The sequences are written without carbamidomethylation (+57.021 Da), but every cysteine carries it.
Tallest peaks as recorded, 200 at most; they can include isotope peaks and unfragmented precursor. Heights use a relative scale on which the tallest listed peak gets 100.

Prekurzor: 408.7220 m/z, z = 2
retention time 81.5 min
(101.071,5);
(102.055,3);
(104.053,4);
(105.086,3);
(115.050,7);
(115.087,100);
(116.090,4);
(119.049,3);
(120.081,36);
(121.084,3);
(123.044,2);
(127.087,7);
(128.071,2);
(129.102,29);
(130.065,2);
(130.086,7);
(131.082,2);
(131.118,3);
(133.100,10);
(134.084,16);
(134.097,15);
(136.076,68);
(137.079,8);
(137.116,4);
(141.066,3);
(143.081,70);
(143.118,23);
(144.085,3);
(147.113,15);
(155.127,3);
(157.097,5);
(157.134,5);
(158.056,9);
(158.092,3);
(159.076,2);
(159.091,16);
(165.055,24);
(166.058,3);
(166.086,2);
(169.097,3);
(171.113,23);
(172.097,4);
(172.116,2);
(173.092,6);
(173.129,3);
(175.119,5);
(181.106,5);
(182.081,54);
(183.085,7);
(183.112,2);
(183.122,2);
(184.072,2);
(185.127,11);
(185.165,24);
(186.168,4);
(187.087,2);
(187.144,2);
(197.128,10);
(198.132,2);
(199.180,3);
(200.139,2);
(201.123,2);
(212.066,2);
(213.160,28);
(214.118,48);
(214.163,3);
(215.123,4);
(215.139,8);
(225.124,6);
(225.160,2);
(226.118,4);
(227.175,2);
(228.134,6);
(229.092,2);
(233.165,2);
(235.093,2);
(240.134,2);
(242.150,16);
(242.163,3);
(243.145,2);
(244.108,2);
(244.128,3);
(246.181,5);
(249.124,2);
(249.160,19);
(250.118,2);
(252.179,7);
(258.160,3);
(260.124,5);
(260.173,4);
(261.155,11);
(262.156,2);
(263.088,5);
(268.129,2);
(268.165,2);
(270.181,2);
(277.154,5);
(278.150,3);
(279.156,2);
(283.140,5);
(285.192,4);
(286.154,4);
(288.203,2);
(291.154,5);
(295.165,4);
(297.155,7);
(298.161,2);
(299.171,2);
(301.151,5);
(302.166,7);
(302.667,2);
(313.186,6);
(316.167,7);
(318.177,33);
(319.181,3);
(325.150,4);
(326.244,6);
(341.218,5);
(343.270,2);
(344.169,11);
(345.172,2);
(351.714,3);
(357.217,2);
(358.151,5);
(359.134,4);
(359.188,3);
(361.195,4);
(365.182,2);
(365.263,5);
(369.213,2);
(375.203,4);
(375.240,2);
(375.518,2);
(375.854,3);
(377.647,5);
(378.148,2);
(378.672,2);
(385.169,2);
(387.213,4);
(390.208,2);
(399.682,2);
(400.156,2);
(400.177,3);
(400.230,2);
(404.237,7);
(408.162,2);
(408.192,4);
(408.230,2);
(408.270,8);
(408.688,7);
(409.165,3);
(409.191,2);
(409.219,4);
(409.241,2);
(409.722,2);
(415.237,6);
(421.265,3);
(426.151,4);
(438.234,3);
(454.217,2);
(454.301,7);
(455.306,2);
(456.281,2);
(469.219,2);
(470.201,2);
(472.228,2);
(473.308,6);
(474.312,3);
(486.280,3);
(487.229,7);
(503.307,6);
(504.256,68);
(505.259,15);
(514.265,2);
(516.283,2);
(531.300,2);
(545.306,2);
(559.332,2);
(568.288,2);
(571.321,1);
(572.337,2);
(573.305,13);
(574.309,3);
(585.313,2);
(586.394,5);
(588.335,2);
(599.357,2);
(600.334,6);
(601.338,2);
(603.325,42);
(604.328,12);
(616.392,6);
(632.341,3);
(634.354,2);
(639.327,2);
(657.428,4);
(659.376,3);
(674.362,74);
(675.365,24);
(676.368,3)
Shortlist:
* [Carbamyl]-VAVWGNK | 99%
PTMs: carbamylation on the N-terminus
Formula: C37H57N11O10
Calculated mass: 815.4290 Da
Share of listed intensity explained: 44%
Cleavages seen: 6 of 6
Protein: Glutathione S-transferase Mu 4 (GSTM4, Q03013)
Location: 212-218
Species: Homo sapiens
What each peak is:
a1: 115.09
a1 iso1: 116.09
y1-H2O: 129.10
y1-NH3: 130.09
b1: 143.08
AV-CO internal: 143.12
b1 iso1: 144.09
y1: 147.11
immonium W: 159.09
AV internal: 171.11
AV internal iso1: 172.12
b2: 214.12
b2 iso1: 215.12
y2-H2O: 243.15
WG internal: 244.11
y2-NH3: 244.13
VW-CO internal: 258.16
y2: 261.16
y2 iso1: 262.16
a3: 285.19
VW internal: 286.15
y3-NH3: 301.15
y5++: 302.17
y5++ iso1: 302.67
b3: 313.19
y3: 318.18
y3 iso1: 319.18
WGN internal: 358.15
y4-NH3: 487.23
y4: 504.26
y4 iso1: 505.26
y5: 603.33
y5 iso1: 604.33
y6: 674.36
y6 iso1: 675.37
y6 iso2: 676.37

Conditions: The sample was sourced from Homo sapiens. Sample details: material: cells; strain: 143B.TK- and its rho0 derivative (mixed); method: SILAC labelling, Q Exactive; silac mix: rho0 cells versus parental 143B.TK- cells. The digest was prepared with trypsin. Fragmentation: HCD.